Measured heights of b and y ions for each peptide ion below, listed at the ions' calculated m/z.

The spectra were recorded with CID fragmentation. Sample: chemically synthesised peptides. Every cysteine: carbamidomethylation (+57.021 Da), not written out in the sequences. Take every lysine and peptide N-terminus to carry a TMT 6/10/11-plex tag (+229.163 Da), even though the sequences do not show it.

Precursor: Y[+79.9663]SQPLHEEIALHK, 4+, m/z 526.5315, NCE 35
257.17 : 380 = y2++
313.71 : 90 = y3++
313.87 : 40 = y6+++
349.23 : 40 = y4++
376.28 : 599 = y1+
402.57 : 430 = y8+++
405.77 : 110 = y5++
440.26 : 30 = y9+++
470.29 : 90 = y6++
473.20 : 579 = b1+
513.33 : 450 = y2+
515.30 : 50 = y11+++
518.25 : 110 = b6++
534.82 : 180 = y7++
544.31 : 20 = y12+++
560.23 : 50 = b2+
576.62 : 130 = b12+++
582.77 : 350 = b7++
603.35 : 490 = y8++
626.42 : 90 = y3+
647.29 : 330 = b8++
659.89 : 60 = y9++
688.29 : 569 = b3+
697.46 : 50 = y4+
703.83 : 400 = b9++
708.41 : 110 = y10++
739.35 : 999 = b10++
795.89 : 310 = b11++
810.54 : 20 = y5+
898.43 : 160 = b5+
939.58 : 20 = y6+

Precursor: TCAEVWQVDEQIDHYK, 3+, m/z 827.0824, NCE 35
331.22 : 50 = b1+
338.70 : 130 = y3++
376.28 : 410 = y1+
396.22 : 40 = y4++
452.76 : 60 = y5++
491.25 : 40 = b2+
516.79 : 60 = y6++
539.34 : 549 = y2+
562.29 : 60 = b3+
581.31 : 230 = y7++
638.82 : 80 = y8++
676.40 : 549 = y3+
688.36 : 120 = y9++
691.33 : 380 = b4+
752.39 : 70 = y10++
790.40 : 929 = b5+
791.42 : 999 = y4+
845.43 : 90 = y11++
894.96 : 60 = y12++
904.51 : 280 = y5+
959.48 : 40 = y13++
970.95 : 270 = b14++
976.48 : 370 = b6+
995.00 : 30 = y14++
1032.57 : 100 = y6+
1052.49 : 230 = b15++
1075.01 : 90 = y15++
1104.53 : 330 = b7+
1161.61 : 390 = y7+
1203.60 : 180 = b8+
1276.64 : 170 = y8+
1318.63 : 310 = b9+
1375.71 : 70 = y9+
1447.67 : 110 = b10+
1503.76 : 20 = y10+
1575.73 : 60 = b11+
1688.82 : 40 = b12+
1689.84 : 50 = y11+
1803.84 : 100 = b13+

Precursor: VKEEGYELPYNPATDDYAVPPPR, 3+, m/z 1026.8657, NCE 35
369.22 : 20 = y3+
408.27 : 20 = b3++
466.28 : 440 = y4+
472.79 : 50 = b4++
565.35 : 30 = y5+
565.78 : 10 = y10++
582.84 : 50 = b6++
636.38 : 20 = y6+
647.36 : 350 = b7++
649.82 : 20 = y12++
686.50 : 10 = b2+
703.90 : 559 = b8++
706.84 : 20 = y13++
752.43 : 50 = b9++
799.45 : 90 = y7+
815.54 : 20 = b3+
833.96 : 130 = b10++
836.90 : 100 = y15++
890.98 : 460 = b11++
893.44 : 30 = y16++
914.47 : 70 = y8+
939.51 : 30 = b12++
944.58 : 20 = b4+
975.02 : 70 = b13++
1001.60 : 20 = b5+
1083.06 : 90 = b15++
1130.55 : 40 = y10+
1132.53 : 10 = y20++
1140.58 : 170 = b16++
1164.67 : 20 = b6+
1201.58 : 20 = y11+
1222.11 : 80 = b17++
1257.63 : 240 = b18++
1293.71 : 90 = b7+
1298.64 : 340 = y12+
1307.16 : 999 = b19++
1355.69 : 20 = b20++
1375.68 : 20 = y22++
1406.79 : 280 = b8+
1412.68 : 50 = y13+
1452.74 : 30 = b22++
1575.74 : 20 = y14+
1666.91 : 20 = b10+
1672.80 : 130 = y15+
1780.95 : 70 = b11+
1785.88 : 10 = y16+

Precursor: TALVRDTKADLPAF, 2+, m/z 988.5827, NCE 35
515.34 : 10 = b3+
614.41 : 10 = b4+
672.42 : 30 = b8++
707.94 : 40 = b9++
765.46 : 999 = b10++
770.51 : 10 = b5+
822.00 : 200 = b11++
823.48 : 40 = y13++
870.52 : 40 = b12++
885.54 : 100 = b6+
906.04 : 90 = b13++
1091.63 : 60 = y8+
1529.91 : 20 = b10+
1642.99 : 20 = b11+

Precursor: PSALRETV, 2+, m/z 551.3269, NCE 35
219.13 : 90 = y2+
252.64 : 50 = y4++
327.22 : 20 = b1+
344.70 : 80 = y6++
348.18 : 30 = y3+
377.74 : 539 = b5++
388.22 : 20 = y7++
414.26 : 120 = b2+
442.26 : 659 = b6++
485.29 : 370 = b3+
492.79 : 999 = b7++
504.28 : 100 = y4+
598.38 : 490 = b4+
617.36 : 110 = y5+
688.40 : 90 = y6+
754.48 : 20 = b5+
775.43 : 160 = y7+
883.52 : 20 = b6+
984.57 : 10 = b7+

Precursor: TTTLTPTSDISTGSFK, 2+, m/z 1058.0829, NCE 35
331.22 : 30 = b1+
376.28 : 60 = y1+
432.27 : 60 = b2+
523.34 : 60 = y2+
533.31 : 210 = b3+
610.38 : 50 = y3+
646.40 : 340 = b4+
667.40 : 120 = y4+
684.86 : 10 = y11++
747.45 : 579 = b5+
768.45 : 100 = y5+
842.45 : 10 = y14++
855.48 : 220 = y6+
945.55 : 40 = b7+
968.56 : 460 = y7+
1032.58 : 40 = b8+
1083.59 : 60 = y8+
1147.60 : 320 = b9+
1170.62 : 80 = y9+
1260.69 : 80 = b10+
1271.67 : 40 = y10+
1347.72 : 40 = b11+
1368.72 : 999 = y11+
1448.77 : 20 = b12+
1469.77 : 270 = y12+
1505.79 : 20 = b13+
1582.85 : 70 = y13+
1592.82 : 30 = b14+
1683.90 : 50 = y14+
1739.89 : 30 = b15+
1784.95 : 40 = y15+

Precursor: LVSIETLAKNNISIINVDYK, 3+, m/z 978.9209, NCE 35
343.25 : 110 = b1+
376.28 : 170 = y1+
377.22 : 30 = y4++
442.32 : 100 = b2+
490.78 : 10 = y6++
529.35 : 70 = b3+
539.34 : 719 = y2+
642.44 : 80 = b4+
647.38 : 10 = y9++
654.37 : 210 = y3+
704.41 : 10 = y10++
707.46 : 240 = b9++
753.43 : 180 = y4+
761.43 : 10 = y11++
764.48 : 210 = b10++
771.48 : 160 = b5+
821.50 : 559 = b11++
867.48 : 380 = y5+
872.53 : 130 = b6+
878.04 : 909 = b12++
921.56 : 539 = b13++
940.06 : 140 = y12++
980.56 : 30 = y6+
985.61 : 60 = b7+
1032.12 : 50 = y14++
1034.64 : 420 = b15++
1056.65 : 100 = b8+
1082.64 : 180 = y15++
1091.66 : 240 = b16++
1093.65 : 110 = y7+
1141.20 : 240 = b17++
1147.16 : 280 = y16++
1180.68 : 410 = y8+
1198.71 : 999 = b18++
1203.70 : 140 = y17++
1247.22 : 310 = y18++
1280.24 : 120 = b19++
1293.76 : 110 = y9+
1296.75 : 430 = y19++
1407.80 : 80 = y10+
1413.91 : 30 = b9+
1521.85 : 100 = y11+
1527.95 : 30 = b10+
1641.99 : 20 = b11+
1755.08 : 30 = b12+
1955.19 : 20 = b14+